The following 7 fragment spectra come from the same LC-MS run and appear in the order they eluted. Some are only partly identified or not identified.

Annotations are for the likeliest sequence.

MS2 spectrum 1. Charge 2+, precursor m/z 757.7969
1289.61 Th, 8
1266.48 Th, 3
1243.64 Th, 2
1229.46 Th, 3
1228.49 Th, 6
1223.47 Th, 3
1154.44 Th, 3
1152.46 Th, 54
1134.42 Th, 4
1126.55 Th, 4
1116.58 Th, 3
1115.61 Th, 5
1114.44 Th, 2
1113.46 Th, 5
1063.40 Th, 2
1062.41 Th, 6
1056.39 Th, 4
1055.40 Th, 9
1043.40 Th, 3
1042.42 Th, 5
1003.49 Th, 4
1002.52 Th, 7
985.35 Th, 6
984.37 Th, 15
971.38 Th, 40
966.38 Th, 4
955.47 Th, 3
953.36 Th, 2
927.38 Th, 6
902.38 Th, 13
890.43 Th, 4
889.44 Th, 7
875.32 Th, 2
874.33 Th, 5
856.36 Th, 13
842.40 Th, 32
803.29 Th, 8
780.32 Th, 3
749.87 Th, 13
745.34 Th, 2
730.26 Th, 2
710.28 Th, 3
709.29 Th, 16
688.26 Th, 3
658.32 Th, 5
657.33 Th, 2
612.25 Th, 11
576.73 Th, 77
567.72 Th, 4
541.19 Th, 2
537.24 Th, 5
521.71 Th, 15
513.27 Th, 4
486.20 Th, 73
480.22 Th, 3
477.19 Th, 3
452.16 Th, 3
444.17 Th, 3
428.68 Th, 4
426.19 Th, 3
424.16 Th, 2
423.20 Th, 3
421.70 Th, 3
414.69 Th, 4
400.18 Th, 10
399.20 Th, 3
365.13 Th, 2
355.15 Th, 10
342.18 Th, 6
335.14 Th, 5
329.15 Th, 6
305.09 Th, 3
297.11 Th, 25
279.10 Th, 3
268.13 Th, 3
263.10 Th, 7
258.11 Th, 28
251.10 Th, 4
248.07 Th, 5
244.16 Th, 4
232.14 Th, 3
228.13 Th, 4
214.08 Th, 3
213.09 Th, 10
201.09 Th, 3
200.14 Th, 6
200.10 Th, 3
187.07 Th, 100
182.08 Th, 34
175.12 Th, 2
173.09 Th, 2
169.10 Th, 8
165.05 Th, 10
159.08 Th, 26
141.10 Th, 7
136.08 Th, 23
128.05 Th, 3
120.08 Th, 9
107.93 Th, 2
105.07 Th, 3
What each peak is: nothing assigned
Leading candidate: no peptide assigned
Measured neutral mass: 1513.579 Da

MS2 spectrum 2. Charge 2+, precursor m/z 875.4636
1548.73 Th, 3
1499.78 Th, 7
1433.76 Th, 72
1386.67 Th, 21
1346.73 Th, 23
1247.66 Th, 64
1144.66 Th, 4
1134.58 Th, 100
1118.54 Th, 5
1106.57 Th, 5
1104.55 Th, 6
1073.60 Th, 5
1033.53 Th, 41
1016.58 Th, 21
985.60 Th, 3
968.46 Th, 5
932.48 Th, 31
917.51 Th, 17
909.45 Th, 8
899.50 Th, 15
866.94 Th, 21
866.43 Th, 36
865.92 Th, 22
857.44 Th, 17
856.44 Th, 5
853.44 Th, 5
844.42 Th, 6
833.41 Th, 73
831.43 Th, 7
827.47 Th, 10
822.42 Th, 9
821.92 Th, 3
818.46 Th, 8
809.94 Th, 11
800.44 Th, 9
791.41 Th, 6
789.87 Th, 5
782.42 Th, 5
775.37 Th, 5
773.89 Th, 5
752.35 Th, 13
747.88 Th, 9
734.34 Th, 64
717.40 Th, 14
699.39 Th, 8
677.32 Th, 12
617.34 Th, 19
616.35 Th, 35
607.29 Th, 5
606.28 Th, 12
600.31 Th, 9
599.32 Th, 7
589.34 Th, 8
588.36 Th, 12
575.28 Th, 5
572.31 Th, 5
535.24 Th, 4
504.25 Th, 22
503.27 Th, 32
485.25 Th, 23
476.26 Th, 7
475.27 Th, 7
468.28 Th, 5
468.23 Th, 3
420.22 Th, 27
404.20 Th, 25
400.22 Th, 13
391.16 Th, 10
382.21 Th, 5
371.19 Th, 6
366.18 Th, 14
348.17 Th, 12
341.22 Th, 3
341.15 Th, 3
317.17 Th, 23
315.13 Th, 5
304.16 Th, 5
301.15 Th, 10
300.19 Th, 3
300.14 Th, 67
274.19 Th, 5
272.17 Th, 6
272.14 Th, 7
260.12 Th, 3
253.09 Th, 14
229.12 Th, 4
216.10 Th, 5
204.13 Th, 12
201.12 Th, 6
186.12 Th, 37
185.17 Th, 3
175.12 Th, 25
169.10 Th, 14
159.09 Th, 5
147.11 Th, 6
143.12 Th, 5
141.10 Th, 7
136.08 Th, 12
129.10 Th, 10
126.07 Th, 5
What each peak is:
- 1134.58: y12
- 833.41: y9
- 1433.76: y15
- 300.14: b2-17
- 734.34: y8
- 1247.66: y13
- 1033.53: y11
- 616.35: b5
- 503.27: b4
- 932.48: y10
- 420.22: y4
- 404.20: b3
- 175.12: y1
- 317.17: b2
- 1346.73: y14
- 485.25: b4-18
- 1016.58: b9
- 866.94: precursor-17^2
- 917.51: b8
- 899.50: b8-18
- 717.40: b6
- 606.28: y6
- 588.36: a5
- 677.32: y7
- 809.94: y16^2
- 800.44: b7-18
- 699.39: b6-18
- 599.32: b5-17
- 475.27: a4
- 201.12: int. TV
- 1073.60: b10
- 315.13: int. GAAD
- 535.24: y5
- 300.19: int. SVI
Leading candidate: MK(+57.02)SVITTVVGAADSASR (prob. 70%); (+57.02)-MKSVITTVVGAADSASR (prob. 5%)
Measured neutral mass: 1748.913 Da

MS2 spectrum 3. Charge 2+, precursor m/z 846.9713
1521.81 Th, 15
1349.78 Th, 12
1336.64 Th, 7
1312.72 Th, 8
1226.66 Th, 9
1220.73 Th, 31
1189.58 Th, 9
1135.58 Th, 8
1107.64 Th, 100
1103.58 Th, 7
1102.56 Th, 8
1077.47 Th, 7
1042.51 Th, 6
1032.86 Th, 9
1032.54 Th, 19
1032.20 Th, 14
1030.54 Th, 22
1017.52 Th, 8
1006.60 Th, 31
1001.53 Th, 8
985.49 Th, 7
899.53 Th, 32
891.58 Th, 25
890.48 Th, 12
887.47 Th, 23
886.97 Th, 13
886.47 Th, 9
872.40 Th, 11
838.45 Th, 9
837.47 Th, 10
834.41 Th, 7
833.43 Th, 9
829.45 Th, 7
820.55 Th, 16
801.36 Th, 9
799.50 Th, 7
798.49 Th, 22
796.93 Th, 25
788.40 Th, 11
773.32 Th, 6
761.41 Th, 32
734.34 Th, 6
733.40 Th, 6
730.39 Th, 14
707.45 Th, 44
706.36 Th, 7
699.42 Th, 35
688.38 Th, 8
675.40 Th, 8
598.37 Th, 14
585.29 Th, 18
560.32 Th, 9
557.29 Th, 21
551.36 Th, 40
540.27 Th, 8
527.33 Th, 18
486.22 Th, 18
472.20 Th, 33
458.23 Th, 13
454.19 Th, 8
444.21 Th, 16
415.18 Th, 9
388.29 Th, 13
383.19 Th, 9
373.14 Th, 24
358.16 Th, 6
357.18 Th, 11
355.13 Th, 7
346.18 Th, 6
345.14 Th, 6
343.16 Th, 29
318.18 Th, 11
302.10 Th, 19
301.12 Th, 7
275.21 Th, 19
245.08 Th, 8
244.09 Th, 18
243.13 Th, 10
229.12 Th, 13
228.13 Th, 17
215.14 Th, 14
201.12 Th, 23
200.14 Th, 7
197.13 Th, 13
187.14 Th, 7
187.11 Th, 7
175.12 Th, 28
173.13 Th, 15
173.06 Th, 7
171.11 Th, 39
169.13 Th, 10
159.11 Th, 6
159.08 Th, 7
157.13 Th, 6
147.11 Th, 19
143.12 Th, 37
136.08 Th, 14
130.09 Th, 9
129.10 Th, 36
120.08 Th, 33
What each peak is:
- 1107.64: y10
- 707.45: y6
- 551.36: y4
- 171.11: b2
- 143.12: a2
- 129.10: y1-18
- 472.20: b5
- 761.41: y14^2
- 1220.73: y11
- 1006.60: y9
- 343.16: b4
- 796.93: y15^2
- 373.14: int. AGDE
- 557.29: a6
- 302.10: int. GDE
- 147.11: y1
- 275.21: y2
- 585.29: b6
- 244.09: int. AGD
- 228.13: b3
- 444.21: a5
- 1521.81: y14
- 136.08: Imm-Y
- 215.14: int. IT
- 388.29: y3
- 197.13: int. IT-18
- 1349.78: y12
- 357.18: int. DAIG
- 872.40: b9
- 837.47: precursor-18^2
- 243.13: int. EI
- 130.09: y1-17
- 801.36: b8
- 415.18: int. GDEI
- 245.08: int. DE
- 454.19: b5-18
- 173.06: int. GD
- 200.14: a3
- 985.49: b10
- 187.14: int. IT-28
- 1042.51: b11
- 358.16: int. DEI
Leading candidate: VAGDEITDAIGVYLKK via the M+1 peak (prob. 99%)
Measured neutral mass: 1691.928 Da (M+1 peak)

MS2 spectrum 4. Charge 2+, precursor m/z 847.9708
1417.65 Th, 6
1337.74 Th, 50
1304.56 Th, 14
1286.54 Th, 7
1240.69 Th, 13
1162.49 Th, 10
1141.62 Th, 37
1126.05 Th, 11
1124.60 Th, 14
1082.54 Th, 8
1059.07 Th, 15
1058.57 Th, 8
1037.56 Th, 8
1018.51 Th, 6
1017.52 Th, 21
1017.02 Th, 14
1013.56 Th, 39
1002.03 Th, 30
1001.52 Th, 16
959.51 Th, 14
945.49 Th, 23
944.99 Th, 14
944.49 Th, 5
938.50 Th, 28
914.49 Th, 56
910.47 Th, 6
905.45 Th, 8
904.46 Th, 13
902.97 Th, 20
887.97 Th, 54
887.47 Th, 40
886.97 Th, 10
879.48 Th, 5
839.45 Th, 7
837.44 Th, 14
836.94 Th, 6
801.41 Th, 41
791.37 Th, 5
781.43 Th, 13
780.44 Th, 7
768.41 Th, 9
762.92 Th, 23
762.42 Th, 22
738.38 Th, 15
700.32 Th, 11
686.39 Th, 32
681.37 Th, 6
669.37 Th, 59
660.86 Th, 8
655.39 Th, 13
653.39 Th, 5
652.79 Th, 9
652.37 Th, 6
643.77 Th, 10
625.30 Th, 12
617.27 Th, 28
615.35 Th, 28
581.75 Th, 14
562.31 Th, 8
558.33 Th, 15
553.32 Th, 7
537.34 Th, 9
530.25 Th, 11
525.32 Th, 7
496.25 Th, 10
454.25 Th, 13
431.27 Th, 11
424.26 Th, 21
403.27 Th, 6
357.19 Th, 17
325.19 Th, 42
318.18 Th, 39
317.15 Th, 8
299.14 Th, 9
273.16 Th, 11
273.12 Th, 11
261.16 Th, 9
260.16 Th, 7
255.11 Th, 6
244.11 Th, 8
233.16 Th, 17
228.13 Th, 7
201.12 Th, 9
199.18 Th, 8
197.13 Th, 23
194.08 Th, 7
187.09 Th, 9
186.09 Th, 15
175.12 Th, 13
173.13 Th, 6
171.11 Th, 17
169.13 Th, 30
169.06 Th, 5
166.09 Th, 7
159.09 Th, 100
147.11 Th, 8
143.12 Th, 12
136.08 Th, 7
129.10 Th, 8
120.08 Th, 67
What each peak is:
- 159.09: Imm-W
- 669.37: y13^2
- 914.49: y9
- 1337.74: y13
- 325.19: int. PVQ
- 801.41: y8
- 1013.56: y10
- 1141.62: y11
- 686.39: y7
- 615.35: y6
- 762.92: y14^2 iso1
- 762.42: y14^2
- 424.26: int. PVQV
- 357.19: b3
- 171.11: b2
- 558.33: y5
- 1124.60: y11-17
- 1240.69: y12
- 454.25: b4
- 143.12: a2
- 537.34: int. PVQVL
- 147.11: y1
- 129.10: y1-18
- 562.31: y11-18^2
- 660.86: y13-17^2
- 780.44: b7
- 553.32: b5
- 525.32: a5
- 681.37: b6
Leading candidate: LGWPVQVLDAGPSNIK via the M+1 peak (prob. 99%)
Measured neutral mass: 1693.927 Da (M+1 peak)

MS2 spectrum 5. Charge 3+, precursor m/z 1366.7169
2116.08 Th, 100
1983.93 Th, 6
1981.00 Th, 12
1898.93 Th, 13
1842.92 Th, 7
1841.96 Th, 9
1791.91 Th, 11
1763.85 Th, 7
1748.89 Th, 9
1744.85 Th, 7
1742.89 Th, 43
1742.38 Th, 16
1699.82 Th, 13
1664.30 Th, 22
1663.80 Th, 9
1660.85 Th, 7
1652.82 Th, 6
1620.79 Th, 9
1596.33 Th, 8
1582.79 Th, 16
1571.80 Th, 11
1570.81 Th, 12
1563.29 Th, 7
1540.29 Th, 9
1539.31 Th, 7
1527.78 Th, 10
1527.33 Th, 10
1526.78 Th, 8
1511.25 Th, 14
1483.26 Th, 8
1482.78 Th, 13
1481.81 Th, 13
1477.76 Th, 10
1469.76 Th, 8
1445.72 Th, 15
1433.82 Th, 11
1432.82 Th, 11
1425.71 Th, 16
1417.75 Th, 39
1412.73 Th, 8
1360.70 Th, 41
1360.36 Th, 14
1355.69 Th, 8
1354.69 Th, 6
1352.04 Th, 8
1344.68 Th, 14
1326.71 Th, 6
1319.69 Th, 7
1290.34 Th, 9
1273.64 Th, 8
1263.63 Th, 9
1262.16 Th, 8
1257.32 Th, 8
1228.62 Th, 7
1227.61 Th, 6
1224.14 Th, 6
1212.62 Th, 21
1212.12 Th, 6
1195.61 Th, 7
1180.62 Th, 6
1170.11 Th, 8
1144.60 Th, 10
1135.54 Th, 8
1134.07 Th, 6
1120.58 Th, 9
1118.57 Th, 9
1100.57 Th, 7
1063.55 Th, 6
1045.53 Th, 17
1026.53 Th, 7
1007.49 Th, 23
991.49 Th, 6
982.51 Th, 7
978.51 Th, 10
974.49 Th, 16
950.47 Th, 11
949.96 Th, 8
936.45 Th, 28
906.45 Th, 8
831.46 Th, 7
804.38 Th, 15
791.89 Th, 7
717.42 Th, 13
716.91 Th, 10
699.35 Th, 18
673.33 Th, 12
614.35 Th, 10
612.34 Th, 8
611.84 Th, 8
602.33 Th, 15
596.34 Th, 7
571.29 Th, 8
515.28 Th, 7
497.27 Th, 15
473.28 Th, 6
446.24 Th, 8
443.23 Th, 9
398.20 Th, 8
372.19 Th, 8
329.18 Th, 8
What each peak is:
- 1742.89: y32^2 iso1
- 1360.70: precursor-18^3 iso1
- 1417.75: y27^2
- 699.35: y6-18
- 1045.53: y10
- 974.49: y9
- 1582.79: y15
- 1742.38: y32^2
- 497.27: b5-18
- 804.38: y7
- 1445.72: y14
- 602.33: y5
- 1360.36: precursor-18^3
- 1344.68: y13
- 1481.81: y28^2
- 1898.93: y18
- 950.47: y18^2 iso1
- 1791.91: y33^2
- 614.35: b6
- 1144.60: y11
- 978.51: b18-17^2
- 1263.63: b11
- 1273.64: y12
- 949.96: y18^2
- 1135.54: b10
- 398.20: b4-18
- 1596.33: y30^2
- 329.18: b3
- 906.45: b8
- 1170.11: y22^2
- 1412.73: b26^2
- 1526.78: b28^2
- 1660.85: y31^2
- 1842.92: b17-17
- 515.28: b5
- 1539.31: y29^2
- 791.89: y15^2
- 1319.69: y25^2
- 596.34: b6-18
- 1326.71: b24^2
- 473.28: y4
Leading candidate: TQVSVVYENDKPVAIDTILISTQHTAEVAGISDEQGIR via the M+1 peak (prob. 99%)
Measured neutral mass: 4097.129 Da (M+1 peak)

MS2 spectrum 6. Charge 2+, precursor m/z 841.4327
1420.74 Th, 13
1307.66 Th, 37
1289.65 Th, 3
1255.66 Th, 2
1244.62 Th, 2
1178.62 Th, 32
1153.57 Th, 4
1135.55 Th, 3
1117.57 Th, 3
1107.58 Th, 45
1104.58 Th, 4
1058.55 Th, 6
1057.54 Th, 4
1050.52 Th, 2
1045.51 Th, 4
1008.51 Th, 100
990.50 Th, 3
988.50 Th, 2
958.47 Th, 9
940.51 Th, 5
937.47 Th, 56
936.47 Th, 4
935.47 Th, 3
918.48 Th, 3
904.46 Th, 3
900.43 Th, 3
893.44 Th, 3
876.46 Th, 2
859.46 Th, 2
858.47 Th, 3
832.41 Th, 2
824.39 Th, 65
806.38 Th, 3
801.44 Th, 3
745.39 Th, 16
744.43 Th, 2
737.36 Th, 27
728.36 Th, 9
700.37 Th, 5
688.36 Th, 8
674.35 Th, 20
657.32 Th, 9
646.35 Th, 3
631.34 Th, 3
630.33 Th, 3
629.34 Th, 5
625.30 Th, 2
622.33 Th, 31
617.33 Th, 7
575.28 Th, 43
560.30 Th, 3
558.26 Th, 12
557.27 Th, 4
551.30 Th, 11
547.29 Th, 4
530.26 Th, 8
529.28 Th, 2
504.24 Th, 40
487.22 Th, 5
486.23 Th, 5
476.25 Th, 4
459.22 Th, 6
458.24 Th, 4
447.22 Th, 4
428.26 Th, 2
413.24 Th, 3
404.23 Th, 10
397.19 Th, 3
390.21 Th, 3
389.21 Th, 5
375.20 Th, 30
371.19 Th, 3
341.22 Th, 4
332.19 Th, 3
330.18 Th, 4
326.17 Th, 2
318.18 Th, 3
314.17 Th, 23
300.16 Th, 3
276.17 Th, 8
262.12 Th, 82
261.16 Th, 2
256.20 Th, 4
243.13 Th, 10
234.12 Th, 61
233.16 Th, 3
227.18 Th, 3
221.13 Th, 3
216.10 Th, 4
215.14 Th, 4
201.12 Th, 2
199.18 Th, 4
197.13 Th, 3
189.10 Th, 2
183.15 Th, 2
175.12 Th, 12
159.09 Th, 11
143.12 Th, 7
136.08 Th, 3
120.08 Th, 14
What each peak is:
- 1008.51: y9
- 262.12: b2
- 824.39: y7
- 234.12: a2
- 937.47: y8
- 1107.58: y10
- 575.28: b5
- 504.24: b4
- 1307.66: y12
- 1178.62: y11
- 622.33: y5
- 375.20: b3
- 737.36: y6
- 314.17: int. IEA
- 674.35: b6
- 745.39: b7
- 120.08: Imm-F
- 1420.74: y13
- 175.12: y1
- 551.30: y4
- 404.23: y3
- 243.13: int. IE
- 276.17: y2
- 486.23: b4-18
- 547.29: a5
- 215.14: int. IE-28
- 557.27: b5-18
- 476.25: a4
- 990.50: y9-18
- 233.16: int. FI-28
- 390.21: int. FIE
- 1289.65: y12-18
- 300.16: int. EAV
- 858.47: b8
- 371.19: int. EAVA
- 806.38: y7-18
- 413.24: int. IEAV
- 261.16: int. FI
- 201.12: int. LS
Leading candidate: (+57.02)-GFIEAVALSDAFQTR (prob. 45%)
Measured neutral mass: 1680.851 Da

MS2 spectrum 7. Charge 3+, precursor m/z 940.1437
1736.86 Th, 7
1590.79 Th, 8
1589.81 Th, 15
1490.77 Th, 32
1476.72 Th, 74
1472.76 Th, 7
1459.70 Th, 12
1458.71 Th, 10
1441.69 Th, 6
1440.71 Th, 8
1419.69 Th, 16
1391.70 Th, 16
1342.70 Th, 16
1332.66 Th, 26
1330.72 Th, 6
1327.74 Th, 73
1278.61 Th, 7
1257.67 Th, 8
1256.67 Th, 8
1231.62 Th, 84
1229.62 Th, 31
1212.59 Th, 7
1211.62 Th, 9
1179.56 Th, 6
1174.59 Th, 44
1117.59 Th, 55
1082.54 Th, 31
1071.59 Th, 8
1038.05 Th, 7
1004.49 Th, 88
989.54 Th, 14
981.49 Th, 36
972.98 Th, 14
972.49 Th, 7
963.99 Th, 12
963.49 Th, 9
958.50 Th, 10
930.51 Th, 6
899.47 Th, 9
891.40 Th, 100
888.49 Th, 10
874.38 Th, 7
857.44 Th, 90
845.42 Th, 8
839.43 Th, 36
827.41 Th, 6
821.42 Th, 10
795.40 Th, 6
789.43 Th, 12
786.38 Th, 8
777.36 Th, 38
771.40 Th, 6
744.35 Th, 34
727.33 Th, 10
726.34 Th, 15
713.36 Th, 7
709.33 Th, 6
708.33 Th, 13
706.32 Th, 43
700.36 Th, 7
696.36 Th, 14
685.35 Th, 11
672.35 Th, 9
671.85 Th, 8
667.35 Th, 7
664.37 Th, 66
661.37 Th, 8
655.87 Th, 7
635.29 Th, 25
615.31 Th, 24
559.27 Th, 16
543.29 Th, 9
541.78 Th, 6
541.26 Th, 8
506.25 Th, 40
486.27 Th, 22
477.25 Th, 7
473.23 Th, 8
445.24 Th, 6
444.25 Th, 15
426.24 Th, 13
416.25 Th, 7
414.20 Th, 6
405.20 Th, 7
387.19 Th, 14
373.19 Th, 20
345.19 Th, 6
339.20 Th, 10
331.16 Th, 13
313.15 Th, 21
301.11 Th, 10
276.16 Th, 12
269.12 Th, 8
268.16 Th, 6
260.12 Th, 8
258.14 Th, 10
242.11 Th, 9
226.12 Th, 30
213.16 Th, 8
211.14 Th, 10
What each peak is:
- 891.40: y8
- 857.44: b9
- 1004.49: y9
- 1231.62: y12
- 1476.72: y15
- 1174.59: y11
- 706.32: y6
- 506.25: y4
- 777.36: y7
- 839.43: b9-18
- 981.49: y19^2
- 744.35: b8
- 1229.62: b12
- 1082.54: b11
- 226.12: int. PQ
- 1332.66: y13
- 635.29: y5
- 486.27: int. LPQF
- 313.15: b4-18
- 373.19: int. PQF
- 1342.70: b13
- 1419.69: y14
- 559.27: b6
- 444.25: b5
- 726.34: b8-18
- 1589.81: y16
- 972.98: y19-17^2
- 387.19: y3-18
- 426.24: b5-18
- 331.16: b4
- 276.16: y2
- 1459.70: y15-17
- 301.11: int. N(+0.98)GQ
- 339.20: int. QLP
- 727.33: b8-17
- 211.14: int. LP
- 258.14: y2-18
- 1458.71: y15-18
- 543.29: int. PQFIG
- 242.11: b3-18
- 1211.62: b12-18
- 260.12: b3
- 541.26: b6-18
- 405.20: y3
- 1212.59: b12-17
- 416.25: a5
- 1038.05: y20^2
- 972.49: y19-18^2
- 874.38: y8-17
- 1736.86: y17
- 795.40: y16^2
- 414.20: int. LN(+0.98)GQ
Leading candidate: TASALN(+0.98)GQLPQFIGSTGGLLNAAETEEK (prob. 99%)
Measured neutral mass: 2817.409 Da

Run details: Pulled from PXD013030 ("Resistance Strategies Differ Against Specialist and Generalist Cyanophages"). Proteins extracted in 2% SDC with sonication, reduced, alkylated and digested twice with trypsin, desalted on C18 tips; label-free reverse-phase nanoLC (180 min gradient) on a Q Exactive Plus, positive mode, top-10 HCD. Recorded for this sample: organism: Synechococcus; treatment: cyanophage infection. The proteins were cleaved with trypsin. These are HCD spectra.